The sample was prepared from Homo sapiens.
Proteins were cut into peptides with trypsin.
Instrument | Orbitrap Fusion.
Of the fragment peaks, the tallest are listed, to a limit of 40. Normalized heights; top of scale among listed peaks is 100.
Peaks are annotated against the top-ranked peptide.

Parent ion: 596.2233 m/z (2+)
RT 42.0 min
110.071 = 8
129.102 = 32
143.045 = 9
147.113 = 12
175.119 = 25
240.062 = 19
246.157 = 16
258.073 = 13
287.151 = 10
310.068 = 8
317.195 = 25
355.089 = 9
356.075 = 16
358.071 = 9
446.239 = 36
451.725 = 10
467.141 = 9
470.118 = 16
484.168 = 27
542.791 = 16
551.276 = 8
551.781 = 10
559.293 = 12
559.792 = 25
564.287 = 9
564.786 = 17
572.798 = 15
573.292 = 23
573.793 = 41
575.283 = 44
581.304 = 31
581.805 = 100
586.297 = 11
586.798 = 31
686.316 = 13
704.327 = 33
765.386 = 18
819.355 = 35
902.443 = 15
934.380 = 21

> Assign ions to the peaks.
175.119  y(1)
246.157  y(2)
317.195  y(3)
446.239  y(4)
575.283  y(5)
704.327  y(6)
819.355  y(7)
934.380  y(8)
143.045  b(1)
258.073  b(2)
686.316  y(6)-H2O
240.062  b(2)-H2O
355.089  b(3)-H2O
356.075  b(3)-NH3
470.118  b(4)-H2O

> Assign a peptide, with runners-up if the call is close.
(+27.99)-NDDDEEEAAR (confidence 85%)

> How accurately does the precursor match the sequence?
The m/z should be 596.2235 in theory, so the error is -0.3 ppm.

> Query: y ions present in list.
y1, y2, y3, y4, y5, y6, y7 and y8.